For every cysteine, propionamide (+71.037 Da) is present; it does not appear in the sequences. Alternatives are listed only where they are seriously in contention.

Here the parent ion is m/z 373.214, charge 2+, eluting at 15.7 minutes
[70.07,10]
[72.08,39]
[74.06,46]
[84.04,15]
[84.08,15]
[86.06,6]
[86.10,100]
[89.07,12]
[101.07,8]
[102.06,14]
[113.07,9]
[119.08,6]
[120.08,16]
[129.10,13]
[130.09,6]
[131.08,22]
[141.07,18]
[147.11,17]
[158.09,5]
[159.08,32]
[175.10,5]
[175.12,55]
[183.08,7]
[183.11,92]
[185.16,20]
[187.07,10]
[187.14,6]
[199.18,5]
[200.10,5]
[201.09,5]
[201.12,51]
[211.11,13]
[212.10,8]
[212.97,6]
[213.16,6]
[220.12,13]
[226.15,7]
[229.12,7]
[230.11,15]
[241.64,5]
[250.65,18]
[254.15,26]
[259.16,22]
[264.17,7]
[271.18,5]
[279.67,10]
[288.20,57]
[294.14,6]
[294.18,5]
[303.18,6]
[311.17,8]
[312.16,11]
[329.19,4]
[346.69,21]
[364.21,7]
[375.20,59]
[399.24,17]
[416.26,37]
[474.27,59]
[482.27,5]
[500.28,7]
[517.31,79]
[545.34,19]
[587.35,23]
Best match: GTLVAER (very likely)
Mods: none
Share of listed intensity explained: 41%
Neutral mass: 744.413 Da
Residues whose order the peaks leave open: G1-T2, A5-E6
Annotation:
[70.07,10] none
[72.08,39] imm V
[74.06,46] imm T
[84.04,15] imm E-H2O
[84.08,15] none
[86.06,6] none
[86.10,100] imm L/I
[89.07,12] none
[101.07,8] none
[102.06,14] imm E
[113.07,9] none
[119.08,6] none
[120.08,16] none
[129.10,13] none
[130.09,6] none
[131.08,22] a(2)
[141.07,18] b(2)-H2O
[147.11,17] none
[158.09,5] y(1)-NH3
[159.08,32] b(2)
[175.10,5] none
[175.12,55] y(1)
[183.08,7] none
[183.11,92] none
[185.16,20] none
[187.07,10] none
[187.14,6] none
[199.18,5] none
[200.10,5] none
[201.09,5] none
[201.12,51] none
[211.11,13] none
[212.10,8] none
[212.97,6] none
[213.16,6] none
[220.12,13] none
[226.15,7] none
[229.12,7] none
[230.11,15] none
[241.64,5] none
[250.65,18] none
[254.15,26] b(3)-H2O
[259.16,22] none
[264.17,7] none
[271.18,5] none
[279.67,10] none
[288.20,57] none
[294.14,6] none
[294.18,5] y(5)++
[303.18,6] none
[311.17,8] none
[312.16,11] none
[329.19,4] none
[346.69,21] none
[364.21,7] precursor-H2O++
[375.20,59] y(3)
[399.24,17] none
[416.26,37] none
[474.27,59] y(4)
[482.27,5] none
[500.28,7] none
[517.31,79] none
[545.34,19] none
[587.35,23] y(5)

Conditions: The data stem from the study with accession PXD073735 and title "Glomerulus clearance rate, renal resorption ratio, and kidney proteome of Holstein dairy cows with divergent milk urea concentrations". Source species: Bos taurus. Conditions of this sample: strain: German Holstein; material: kidney cortex and medulla; medium: total mixed ration, 15% crude protein. Digestion of the proteins employed trypsin. MS used: Q Exactive HF.